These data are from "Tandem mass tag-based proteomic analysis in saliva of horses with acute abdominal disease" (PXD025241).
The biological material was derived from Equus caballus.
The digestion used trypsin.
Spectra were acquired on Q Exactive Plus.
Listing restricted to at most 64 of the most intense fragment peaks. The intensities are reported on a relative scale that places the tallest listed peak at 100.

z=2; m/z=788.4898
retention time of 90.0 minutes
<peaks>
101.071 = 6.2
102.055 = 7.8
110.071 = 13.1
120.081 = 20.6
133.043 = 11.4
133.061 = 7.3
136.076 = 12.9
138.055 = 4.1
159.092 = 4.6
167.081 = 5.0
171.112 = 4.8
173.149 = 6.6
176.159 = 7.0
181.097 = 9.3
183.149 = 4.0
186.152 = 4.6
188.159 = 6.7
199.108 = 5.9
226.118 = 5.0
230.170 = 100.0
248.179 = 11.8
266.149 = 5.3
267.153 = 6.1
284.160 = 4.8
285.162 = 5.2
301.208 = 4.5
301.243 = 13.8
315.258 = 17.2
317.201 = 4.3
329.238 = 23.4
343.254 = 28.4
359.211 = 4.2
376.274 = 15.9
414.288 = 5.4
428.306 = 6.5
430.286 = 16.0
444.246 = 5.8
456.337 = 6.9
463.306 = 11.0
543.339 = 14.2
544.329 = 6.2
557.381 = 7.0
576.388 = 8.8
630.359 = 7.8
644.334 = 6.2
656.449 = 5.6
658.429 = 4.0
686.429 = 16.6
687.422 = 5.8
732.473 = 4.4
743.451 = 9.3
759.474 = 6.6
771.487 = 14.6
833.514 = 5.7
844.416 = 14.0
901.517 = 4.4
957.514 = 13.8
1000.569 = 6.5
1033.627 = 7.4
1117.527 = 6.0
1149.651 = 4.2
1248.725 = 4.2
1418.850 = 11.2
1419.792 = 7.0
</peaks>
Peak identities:
| m/z | ion |
|---|---|
| 230.170 | intact tag |
| 301.243 | a1 |
| 329.238 | b1 |
| 376.274 | y1 |
| 428.306 | b2 |
| 463.306 | y2 |
| 543.339 | b3 |
| 576.388 | y3 |
| 630.359 | b4 |
| 658.429 | y4-17 |
| 732.473 | y5 |
| 743.451 | b5 |
| 833.514 | y6 |
| 901.517 | b7 |
| 1000.569 | b8 |
| 1033.627 | y8 |
Peptide candidates:
#1 (+229.16)-VVDSLTGVLSK(+229.16) (0.99)
Chemical formula: C65[13C]8H128N14[15N]2O21
Intensity explained: 38%
Bond coverage: 10 of 10
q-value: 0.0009
Measured neutral mass: 1574.965 Da
Order not fixed by the main ion series: none